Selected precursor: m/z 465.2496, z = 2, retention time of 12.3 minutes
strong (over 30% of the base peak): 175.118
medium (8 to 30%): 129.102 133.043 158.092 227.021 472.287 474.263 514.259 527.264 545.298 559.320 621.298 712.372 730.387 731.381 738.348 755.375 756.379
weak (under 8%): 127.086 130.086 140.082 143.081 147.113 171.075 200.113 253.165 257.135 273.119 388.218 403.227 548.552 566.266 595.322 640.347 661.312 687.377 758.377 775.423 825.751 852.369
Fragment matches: {"AA internal": 143.081, "y1-NH3": 158.092, "y1": 175.118, "b1": 200.113, "b2": 257.135, "y2-NH3": 273.119, "y3": 403.227, "y4": 474.263, "b5": 527.264, "y5": 545.298, "b6": 640.347, "y7-H2O": 712.372, "y7": 730.387, "b7-NH3": 738.348, "b7": 755.375}
Interpretation: [Carbamyl]-RGQAALDR, 85% or none of these, 15%
Modifications: carbamylation on the N-terminus
Monoisotopic mass: 928.4839 Da
Explained intensity: 57%
Bond coverage: 7 of 7
Measured neutral mass: 928.485 Da

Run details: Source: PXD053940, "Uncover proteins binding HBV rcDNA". The material is from Homo sapiens. Biotinylated HBV rcDNA on streptavidin magnetic beads incubated 5 min with HepG2-NTCP-K7 extract; washed, proteins eluted in 8 M urea, digested; LC-MS/MS on Orbitrap Exploris 480. Recorded for this sample: strain: HepG2-NTCP-K7; material: cell extract; time: 5 min; extract: streptavidin bead pull-down, urea elution. Enzymatic digestion was performed using trypsin. MS instrument: Orbitrap Exploris 480 | fragmentation: HCD.